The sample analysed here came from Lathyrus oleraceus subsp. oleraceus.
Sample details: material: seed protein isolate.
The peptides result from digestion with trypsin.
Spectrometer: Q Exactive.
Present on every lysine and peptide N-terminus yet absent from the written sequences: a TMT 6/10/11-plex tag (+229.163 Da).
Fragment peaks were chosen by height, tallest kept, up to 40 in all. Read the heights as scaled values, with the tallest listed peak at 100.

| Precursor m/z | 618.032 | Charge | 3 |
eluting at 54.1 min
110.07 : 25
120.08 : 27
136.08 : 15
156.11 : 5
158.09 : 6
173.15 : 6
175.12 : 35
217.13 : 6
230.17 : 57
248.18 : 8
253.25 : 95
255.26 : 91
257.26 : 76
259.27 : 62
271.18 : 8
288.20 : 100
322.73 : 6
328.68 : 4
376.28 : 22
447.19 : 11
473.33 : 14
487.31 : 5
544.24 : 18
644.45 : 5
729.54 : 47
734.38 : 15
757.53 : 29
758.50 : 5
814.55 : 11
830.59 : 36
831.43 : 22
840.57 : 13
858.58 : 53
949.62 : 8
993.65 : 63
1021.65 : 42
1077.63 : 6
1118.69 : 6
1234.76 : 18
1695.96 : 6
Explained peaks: y1 +R (175.12), y2 +I (288.20), y6 (734.38), y7 +P (831.43), b2 +KG (644.45), b2²⁺ (322.73), b3 +L (757.53), b4 +T (858.58), b5 +Y (1021.65), b6 +P (1118.69), y1-NH3 (158.09), y2-NH3 (271.18), b4-H2O (840.57), a3 (729.54), a4 (830.59), a5 (993.65), int. PFSD (447.19), int. PPFSD (544.24), Imm-F (120.08), Imm-Y (136.08), whole tag (230.17)
Top hit: KGLTYPPFSDIR, confident, 99%
Modifications: only the fixed ones
Molecular formula: C81[13C]8H140N18[15N]2O22
Calculated monoisotopic mass: 1851.0660 Da
Bonds covered: 7 of 11
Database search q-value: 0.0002
Protein: Malic enzyme (KIW84_070459, A0A9D4ZTM9)
Protein positions: 562-573
Species: Pisum sativum
Order taken from the database: K1-G2, P7-D10